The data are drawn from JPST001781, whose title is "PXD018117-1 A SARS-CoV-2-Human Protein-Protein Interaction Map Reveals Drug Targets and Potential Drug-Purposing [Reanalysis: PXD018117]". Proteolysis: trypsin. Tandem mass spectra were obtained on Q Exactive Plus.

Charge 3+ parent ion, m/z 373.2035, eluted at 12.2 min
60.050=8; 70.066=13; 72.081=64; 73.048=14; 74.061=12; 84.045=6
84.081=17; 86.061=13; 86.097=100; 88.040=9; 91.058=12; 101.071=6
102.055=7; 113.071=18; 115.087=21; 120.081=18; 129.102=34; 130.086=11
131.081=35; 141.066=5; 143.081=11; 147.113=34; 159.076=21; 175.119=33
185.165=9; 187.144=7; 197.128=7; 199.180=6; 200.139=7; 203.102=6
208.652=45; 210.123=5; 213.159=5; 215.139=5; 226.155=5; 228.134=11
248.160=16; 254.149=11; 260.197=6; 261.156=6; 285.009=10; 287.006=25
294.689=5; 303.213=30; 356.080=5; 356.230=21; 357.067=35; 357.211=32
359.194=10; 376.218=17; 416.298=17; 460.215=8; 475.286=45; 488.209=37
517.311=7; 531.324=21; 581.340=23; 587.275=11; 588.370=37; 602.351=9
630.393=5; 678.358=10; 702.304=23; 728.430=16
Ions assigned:
72.081: imm V
84.045: imm E-H2O
84.081: imm K-NH3
86.097: imm L/I
88.040: a1
102.055: imm E
175.119: y1
200.139: y3-NH3++
208.652: y3++
303.213: y2
357.211: int DLK
416.298: y3
460.215: a4
488.209: b4
531.324: y4
587.275: b5
630.393: y5
702.304: b6
Best candidate: DRSEVDLKR
ID confidence: high
Runners-up: none close
PTMs: none | Share of listed intensity explained: 42% | Bonds covered: 5 of 8 | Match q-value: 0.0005 | Observed mass: 1116.589 Da